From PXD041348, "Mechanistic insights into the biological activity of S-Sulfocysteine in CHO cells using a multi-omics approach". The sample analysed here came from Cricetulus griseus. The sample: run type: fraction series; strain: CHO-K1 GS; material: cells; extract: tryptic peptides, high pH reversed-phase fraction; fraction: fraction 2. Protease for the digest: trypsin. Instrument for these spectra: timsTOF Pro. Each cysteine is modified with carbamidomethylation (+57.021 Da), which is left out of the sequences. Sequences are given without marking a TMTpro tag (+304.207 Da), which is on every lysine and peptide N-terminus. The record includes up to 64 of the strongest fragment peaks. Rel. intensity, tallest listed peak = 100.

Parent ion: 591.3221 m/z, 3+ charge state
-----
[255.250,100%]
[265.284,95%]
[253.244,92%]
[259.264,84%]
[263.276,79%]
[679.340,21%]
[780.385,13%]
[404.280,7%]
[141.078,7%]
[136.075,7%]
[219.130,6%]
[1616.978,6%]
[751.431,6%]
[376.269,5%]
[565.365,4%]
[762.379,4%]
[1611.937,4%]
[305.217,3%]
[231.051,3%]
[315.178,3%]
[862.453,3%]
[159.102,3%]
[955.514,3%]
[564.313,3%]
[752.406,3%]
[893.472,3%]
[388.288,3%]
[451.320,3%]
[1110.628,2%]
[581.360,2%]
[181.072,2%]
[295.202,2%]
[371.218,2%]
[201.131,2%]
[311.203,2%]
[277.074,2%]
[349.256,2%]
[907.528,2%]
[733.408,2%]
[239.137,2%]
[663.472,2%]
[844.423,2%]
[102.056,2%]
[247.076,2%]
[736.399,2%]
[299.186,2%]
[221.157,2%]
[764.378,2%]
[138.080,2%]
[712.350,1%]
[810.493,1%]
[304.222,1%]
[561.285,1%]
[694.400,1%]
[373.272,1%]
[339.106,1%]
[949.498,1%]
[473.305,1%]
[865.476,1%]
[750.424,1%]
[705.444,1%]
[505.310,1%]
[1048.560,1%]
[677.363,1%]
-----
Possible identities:
1) VCDTLQGENK | 90%
Modified residues: only the fixed ones
Precursor mass error: +0.8 ppm
Share of listed intensity explained: 12%
Bonds covered: 9 of 9
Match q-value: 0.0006
Explained peaks: 451.320 y_1; 565.365 y_2; 694.400 y_3; 751.431 y_4; 404.280 b_1; 564.313 b_2; 679.340 b_3; 780.385 b_4; 893.472 b_5; 733.408 y_4-H2O; 862.453 y_5-NH3; 762.379 b_4-H2O; 865.476 a_5; 102.056 imm. E; 305.217 intact tag